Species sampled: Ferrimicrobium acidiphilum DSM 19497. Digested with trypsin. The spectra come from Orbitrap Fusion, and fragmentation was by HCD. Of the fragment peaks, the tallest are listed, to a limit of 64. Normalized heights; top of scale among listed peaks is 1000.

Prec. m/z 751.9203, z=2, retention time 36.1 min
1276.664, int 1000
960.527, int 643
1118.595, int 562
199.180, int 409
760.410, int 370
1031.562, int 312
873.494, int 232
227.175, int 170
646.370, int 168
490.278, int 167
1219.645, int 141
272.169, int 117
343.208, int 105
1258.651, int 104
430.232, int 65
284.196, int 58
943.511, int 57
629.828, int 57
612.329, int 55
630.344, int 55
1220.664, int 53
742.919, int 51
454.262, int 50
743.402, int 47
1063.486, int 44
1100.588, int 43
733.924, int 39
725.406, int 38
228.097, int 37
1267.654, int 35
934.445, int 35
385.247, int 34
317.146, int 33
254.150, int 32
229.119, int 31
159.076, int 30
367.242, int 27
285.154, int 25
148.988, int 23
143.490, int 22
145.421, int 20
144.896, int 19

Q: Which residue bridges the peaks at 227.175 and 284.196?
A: The peaks are 57.021 apart, matching glycine (G) with residue mass 57.021.

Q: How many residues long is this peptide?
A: 15 amino acid residues.

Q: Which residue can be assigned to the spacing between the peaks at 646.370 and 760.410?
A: With a residue mass of 114.043, asparagine (N) matches the gap of 114.040.

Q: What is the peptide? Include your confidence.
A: {"LIGTSASLNGVFAPR": "99%"}

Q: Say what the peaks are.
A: 272.17 [y2 +PR]; 343.21 [y3 +A]; 490.28 [y4 +F]; 646.37 [y6 +GV]; 760.41 [y7 +N]; 873.49 [y8 +L]; 960.53 [y9 +S]; 1031.56 [y10 +A]; 1118.60 [y11 +S]; 1219.65 [y12 +T]; 1276.66 [y13 +G]; 227.18 [b2 +LI]; 284.20 [b3 +G]; 385.25 [b4 +T]; 630.34 [b7 +SAS]; 1100.59 [y11-18]; 1258.65 [y13-18]; 629.83 [y13-18(2+)]; 454.26 [b5-18]; 612.33 [b7-18]; 199.18 [a2]; 742.92 [prec-18(2+)]; 743.40 [prec-17(2+)]; 159.08 [internal GT]; 285.15 [internal LNG]; 317.15 [internal GTSA]